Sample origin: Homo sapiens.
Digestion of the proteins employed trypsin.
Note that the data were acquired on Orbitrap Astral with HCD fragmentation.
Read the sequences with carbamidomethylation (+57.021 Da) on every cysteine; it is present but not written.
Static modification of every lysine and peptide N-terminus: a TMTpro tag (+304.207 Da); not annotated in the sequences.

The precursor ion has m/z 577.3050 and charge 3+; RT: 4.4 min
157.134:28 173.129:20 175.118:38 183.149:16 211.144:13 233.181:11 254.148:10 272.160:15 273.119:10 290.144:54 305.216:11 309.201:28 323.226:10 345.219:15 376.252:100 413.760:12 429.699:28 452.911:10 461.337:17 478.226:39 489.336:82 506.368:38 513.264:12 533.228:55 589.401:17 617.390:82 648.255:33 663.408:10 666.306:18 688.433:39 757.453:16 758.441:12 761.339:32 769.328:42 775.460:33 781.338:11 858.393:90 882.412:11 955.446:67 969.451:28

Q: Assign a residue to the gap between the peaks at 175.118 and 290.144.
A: Subtraction gives 115.026, which matches the residue mass of aspartate (D) (115.027).

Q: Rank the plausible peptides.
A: ALQASPPLDQDDR (confidence 0.99)

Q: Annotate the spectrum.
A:
- 175.118: y1
- 183.149: internal PL-CO
- 211.144: internal PL
- 273.119: y2-NH3
- 290.144: y2
- 305.216: tag ion
- 376.252: b1
- 429.699: y7++
- 461.337: a2
- 478.226: y8++
- 489.336: b2
- 533.228: y4
- 589.401: a3
- 617.390: b3
- 648.255: y5
- 666.306: internal PPLDQD
- 688.433: b4
- 757.453: b5-H2O
- 758.441: b5-NH3
- 761.339: y6
- 775.460: b5
- 858.393: y7
- 955.446: y8